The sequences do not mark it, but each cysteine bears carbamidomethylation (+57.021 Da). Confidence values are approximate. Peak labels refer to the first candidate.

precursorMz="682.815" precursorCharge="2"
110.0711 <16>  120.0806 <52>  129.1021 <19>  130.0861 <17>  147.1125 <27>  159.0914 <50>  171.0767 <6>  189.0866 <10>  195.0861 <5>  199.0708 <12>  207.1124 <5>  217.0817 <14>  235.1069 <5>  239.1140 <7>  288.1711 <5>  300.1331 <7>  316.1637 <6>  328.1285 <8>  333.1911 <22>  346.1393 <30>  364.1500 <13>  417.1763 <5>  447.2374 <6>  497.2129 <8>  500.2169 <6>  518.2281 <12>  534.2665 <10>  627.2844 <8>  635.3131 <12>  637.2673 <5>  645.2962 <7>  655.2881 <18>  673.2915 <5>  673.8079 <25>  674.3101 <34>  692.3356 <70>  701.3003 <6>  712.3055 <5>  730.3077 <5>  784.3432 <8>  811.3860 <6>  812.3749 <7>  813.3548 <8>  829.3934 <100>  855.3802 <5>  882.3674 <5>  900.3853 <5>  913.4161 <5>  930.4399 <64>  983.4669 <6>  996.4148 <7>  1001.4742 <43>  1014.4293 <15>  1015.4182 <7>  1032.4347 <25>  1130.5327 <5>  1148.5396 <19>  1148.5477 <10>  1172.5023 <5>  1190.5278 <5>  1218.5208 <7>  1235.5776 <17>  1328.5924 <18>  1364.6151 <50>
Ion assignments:
110.07 Imm-H
120.08 Imm-F
129.10 y1-H2O
130.09 y1-NH3
147.11 y1
159.09 Imm-W
189.09 a2
195.09 int HG
199.07 b2-H2O
207.11 int SF-CO
217.08 b2
235.11 int SF
239.11 int TH
316.16 y2-NH3
333.19 y2
346.14 b3-H2O
364.15 b3
417.18 b4-H2O
447.24 y3
518.23 b5-H2O
534.27 y4
635.31 y5
645.30 a6
655.29 b6-H2O
673.29 b6
673.81 p-H2O(2+)
674.31 p-H2O(2+) iso1
692.34 y6
712.31 b7-H2O
730.31 b7
811.39 y7-H2O
813.35 b8-H2O
829.39 y7
900.39 b9-H2O
913.42 y8-NH3
930.44 y8
983.47 y9-H2O
1001.47 y9
1014.43 b10-H2O
1015.42 b10-NH3
1032.43 b10
1130.53 y10-H2O
1148.55 y10
1190.53 a11
1218.52 b11
1235.58 y11
1364.62 p
Possible identities:
* ESFATHGTSNWK - 99%
Monoisotopic mass: 1363.6157 Da
Cleavages seen: 11 of 11
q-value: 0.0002

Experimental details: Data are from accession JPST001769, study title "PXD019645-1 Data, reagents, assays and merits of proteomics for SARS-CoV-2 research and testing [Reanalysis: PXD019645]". The proteins were cleaved with trypsin. Instrument used: Orbitrap Fusion Lumos.